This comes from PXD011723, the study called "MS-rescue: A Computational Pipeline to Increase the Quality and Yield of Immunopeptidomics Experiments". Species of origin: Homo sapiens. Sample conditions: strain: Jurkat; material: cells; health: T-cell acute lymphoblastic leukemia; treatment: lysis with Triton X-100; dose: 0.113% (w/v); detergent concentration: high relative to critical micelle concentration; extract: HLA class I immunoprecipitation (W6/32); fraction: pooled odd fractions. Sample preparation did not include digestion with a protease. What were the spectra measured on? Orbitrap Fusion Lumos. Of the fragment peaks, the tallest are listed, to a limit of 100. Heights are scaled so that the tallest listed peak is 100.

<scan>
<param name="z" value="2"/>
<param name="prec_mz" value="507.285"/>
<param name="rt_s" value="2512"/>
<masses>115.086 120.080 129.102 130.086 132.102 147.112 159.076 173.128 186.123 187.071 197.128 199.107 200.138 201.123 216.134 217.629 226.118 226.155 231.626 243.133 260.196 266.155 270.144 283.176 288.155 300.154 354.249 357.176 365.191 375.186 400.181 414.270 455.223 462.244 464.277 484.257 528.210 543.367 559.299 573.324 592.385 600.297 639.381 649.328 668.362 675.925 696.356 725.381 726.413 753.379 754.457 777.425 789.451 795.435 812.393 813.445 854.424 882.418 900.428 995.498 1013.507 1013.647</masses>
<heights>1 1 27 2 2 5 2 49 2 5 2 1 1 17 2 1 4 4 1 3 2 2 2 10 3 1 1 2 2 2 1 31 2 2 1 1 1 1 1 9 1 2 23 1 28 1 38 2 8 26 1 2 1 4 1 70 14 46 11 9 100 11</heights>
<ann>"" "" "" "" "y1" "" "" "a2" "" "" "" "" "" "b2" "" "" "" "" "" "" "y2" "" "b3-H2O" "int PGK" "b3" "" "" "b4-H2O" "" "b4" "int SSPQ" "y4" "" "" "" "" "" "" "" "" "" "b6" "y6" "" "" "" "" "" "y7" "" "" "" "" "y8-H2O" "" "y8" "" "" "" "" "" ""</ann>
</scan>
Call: SISSPQPGKL
Estimated probability: 99%
Other possibilities: none
Modified residues: none; Calculated mass: 1012.5553 Da; Measured neutral mass: 1012.555 Da; Residues the ladder does not order: S1-I2, P5-Q6, P7-G8